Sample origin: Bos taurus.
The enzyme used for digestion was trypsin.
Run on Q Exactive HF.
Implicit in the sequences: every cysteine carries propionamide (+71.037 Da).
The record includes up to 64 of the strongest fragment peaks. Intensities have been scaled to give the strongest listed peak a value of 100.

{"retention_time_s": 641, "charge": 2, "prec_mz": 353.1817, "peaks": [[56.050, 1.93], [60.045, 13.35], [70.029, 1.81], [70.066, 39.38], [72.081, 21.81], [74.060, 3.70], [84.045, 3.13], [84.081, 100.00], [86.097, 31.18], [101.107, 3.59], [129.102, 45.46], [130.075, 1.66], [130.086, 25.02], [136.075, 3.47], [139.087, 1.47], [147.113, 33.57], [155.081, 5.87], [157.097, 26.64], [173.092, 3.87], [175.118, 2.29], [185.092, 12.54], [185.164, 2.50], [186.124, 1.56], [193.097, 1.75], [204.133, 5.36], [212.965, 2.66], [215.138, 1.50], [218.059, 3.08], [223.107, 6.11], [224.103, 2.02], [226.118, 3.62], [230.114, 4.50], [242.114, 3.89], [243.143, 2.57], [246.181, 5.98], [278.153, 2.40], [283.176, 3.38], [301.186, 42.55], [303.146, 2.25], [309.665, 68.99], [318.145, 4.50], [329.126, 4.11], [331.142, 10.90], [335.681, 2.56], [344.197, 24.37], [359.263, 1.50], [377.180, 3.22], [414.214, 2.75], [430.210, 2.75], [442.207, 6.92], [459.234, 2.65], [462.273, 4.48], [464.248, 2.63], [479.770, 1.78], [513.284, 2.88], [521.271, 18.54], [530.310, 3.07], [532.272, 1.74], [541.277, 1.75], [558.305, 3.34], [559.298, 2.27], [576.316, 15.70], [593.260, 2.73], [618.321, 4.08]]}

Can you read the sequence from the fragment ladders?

Neutral mass 704.349 Da (precursor m/z 353.1817, 2+).

y ions read from the C-terminal end; the starting point is water plus a proton (19.018):
y1 147.113: +128.095 = K
y2 204.133: +57.020 = G
y3 301.186: +97.053 = P
y4 464.248: +163.062 = Y
y5 521.271: +57.023 = G
y6 618.321: +97.050 = P
Remaining mass between the last y ion and MH+: 87.04 = S

b ladder from the N-terminus, baseline proton = 1.007:
b2 185.092: +184.085 = possibly P + S (order not shown)
b3 242.114: +57.022 = G

Spectrum assigned to SPGYPGK (calc. 704.349 Da).

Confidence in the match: 99%
What each peak is: 84.081: Imm-K-NH3; 309.665: y6^2; 129.102: y1-H2O; 301.186: y3; 70.066: Imm-P; 147.113: y1; 157.097: a2; 130.086: y1-NH3; 521.271: y5; 60.045: a1; 185.092: b2; 155.081: int(PG); 204.133: y2; 318.145: int(PGY); 618.321: y6; 242.114: b3; 101.107: Imm-K; 136.075: Imm-Y; 283.176: y3-H2O; 464.248: y4; 224.103: b3-H2O; 186.124: y2-H2O